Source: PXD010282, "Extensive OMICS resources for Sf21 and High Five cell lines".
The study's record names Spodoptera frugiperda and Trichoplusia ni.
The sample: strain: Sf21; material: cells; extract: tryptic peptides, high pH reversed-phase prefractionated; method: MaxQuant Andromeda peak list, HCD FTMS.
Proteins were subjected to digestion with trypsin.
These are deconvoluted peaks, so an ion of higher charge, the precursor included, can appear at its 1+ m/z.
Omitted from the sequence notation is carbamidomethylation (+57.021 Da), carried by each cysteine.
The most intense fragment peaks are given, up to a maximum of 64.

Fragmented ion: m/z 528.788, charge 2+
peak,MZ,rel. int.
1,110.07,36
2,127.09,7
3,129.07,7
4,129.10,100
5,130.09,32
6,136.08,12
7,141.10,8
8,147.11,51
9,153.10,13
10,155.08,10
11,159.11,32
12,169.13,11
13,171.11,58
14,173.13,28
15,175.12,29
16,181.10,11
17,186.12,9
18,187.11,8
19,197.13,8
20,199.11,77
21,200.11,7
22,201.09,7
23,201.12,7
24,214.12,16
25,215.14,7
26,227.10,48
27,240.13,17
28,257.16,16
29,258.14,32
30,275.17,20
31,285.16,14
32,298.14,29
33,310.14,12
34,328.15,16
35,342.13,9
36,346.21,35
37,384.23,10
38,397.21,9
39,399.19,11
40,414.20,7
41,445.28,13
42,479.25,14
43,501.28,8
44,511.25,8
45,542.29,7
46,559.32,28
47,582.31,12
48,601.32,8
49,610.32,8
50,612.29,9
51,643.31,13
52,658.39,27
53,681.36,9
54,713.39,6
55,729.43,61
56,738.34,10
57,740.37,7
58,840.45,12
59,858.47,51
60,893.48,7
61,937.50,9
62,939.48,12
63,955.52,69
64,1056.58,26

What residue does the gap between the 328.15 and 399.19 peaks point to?
Subtraction gives 71.04, which matches the residue mass of alanine (A) (71.04).

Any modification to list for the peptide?
No modification to report.

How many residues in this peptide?
10 amino acid residues.

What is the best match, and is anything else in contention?
TPEAVNVAQK
Confidence: confident, 99%

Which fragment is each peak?
y1: 147.11
y2: 275.17
y3: 346.21
y4: 445.28
y5: 559.32
y6: 658.39
y7: 729.43
y8: 858.47
y9: 955.52
b2: 199.11
b3: 328.15
b4: 399.19
y1-H2O: 129.10
y1-NH3: 130.09
y2-H2O: 257.16
y2-NH3: 258.14
y5-NH3: 542.29
y8-H2O: 840.45
y9-H2O: 937.50
b2-H2O: 181.10
b3-H2O: 310.14
a2: 171.11
internal VN-CO: 186.12
internal EA: 201.09
internal VN: 214.12
internal PE: 227.10
internal AVN: 285.16
internal PEA: 298.14
internal AVNV: 384.23
internal PEAV: 397.21
internal EAVN: 414.20
internal PEAVN: 511.25
internal PEAVNV: 610.32

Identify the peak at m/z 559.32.
The ion at m/z 559.32 is y5, corresponding to the last 5 residues (NVAQK), charge 1+.

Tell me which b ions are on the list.
b2, b3 and b4.

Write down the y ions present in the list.
y1, y2, y3, y4, y5, y6, y7, y8 and y9.